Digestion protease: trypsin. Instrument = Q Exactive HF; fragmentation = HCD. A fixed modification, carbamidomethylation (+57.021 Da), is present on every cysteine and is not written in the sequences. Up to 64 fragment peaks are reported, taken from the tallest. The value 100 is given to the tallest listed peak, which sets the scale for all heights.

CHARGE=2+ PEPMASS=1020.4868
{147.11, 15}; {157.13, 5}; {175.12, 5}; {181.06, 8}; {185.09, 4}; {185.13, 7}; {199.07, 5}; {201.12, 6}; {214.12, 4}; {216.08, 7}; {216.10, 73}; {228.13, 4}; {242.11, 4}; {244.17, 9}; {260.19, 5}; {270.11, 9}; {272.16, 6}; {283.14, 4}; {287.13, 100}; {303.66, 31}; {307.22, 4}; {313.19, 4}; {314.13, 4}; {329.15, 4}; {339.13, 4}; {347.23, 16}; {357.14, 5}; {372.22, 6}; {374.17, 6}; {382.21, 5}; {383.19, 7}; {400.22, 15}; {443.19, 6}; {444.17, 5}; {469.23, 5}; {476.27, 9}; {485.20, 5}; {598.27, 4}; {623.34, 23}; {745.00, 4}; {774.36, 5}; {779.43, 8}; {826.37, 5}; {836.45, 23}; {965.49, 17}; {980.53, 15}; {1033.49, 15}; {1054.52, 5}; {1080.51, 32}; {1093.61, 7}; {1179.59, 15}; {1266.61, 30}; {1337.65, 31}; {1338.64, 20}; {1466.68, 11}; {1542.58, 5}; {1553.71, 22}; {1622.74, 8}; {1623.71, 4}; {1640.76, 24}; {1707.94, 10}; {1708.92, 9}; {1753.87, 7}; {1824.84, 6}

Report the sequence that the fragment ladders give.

Precursor neutral mass is 2038.959 Da (m/z 1020.4868, charge state 2+).

Reading the y ions from the C-terminus, with water plus a proton (19.018) as the start:
y1 147.11: +128.09 = K
y2 260.19: +113.08 = L/I
y3 347.23: +87.04 = S
y4 476.27: +129.04 = E
y5 623.34: +147.07 = F
y? 779.43: +156.09 = a mass that would fit R, or G + V
y? 836.45: +57.02 = G
y? 965.49: +129.04 = E
y? 1080.51: +115.02 = D
y? 1179.59: +99.08 = V
y? 1266.61: +87.02 = S
y? 1337.65: +71.04 = A
y? 1466.68: +129.03 = E
y? 1553.71: +87.03 = S
y? 1640.76: +87.05 = S
From the last y ion up to MH+: 399.21 = a stretch of undetermined residues

b series read N-terminus first; origin at a proton (1.007):
b2 216.10: +215.09 = a mass that would fit N + T, or Q + S
b3 287.13: +71.03 = A
b4 400.22: +113.09 = L/I
b? 774.36: +374.14 = a stretch of undetermined residues

What the steps support is <215.09>ALSSEASVDEG<156.09>FESLK; they leave the rest open. I and L are not distinguished.

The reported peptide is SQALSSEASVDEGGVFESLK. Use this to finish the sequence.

SQ weighs 215.091, for the gap of 215.09.
GV weighs 156.090, for the gap of 156.09.
The peptide's calculated mass is 2038.969 Da.

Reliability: almost certain
Peak labels:
147.11,y(1)
157.13,internal-AL-CO
185.13,internal-AL
199.07,b(2)-NH3
201.12,internal-LS
216.10,b(2)
260.19,y(2)
270.11,b(3)-NH3
272.16,internal-ALS
287.13,b(3)
313.19,internal-QAL
347.23,y(3)
372.22,a(4)
382.21,b(4)-H2O
383.19,b(4)-NH3
400.22,b(4)
469.23,b(5)-H2O
476.27,y(4)
623.34,y(5)
774.36,b(8)
779.43,y(7)
836.45,y(8)
965.49,y(9)
1080.51,y(10)
1179.59,y(11)
1266.61,y(12)
1337.65,y(13)
1466.68,y(14)
1553.71,y(15)
1622.74,y(16)-H2O
1640.76,y(16)
1753.87,y(17)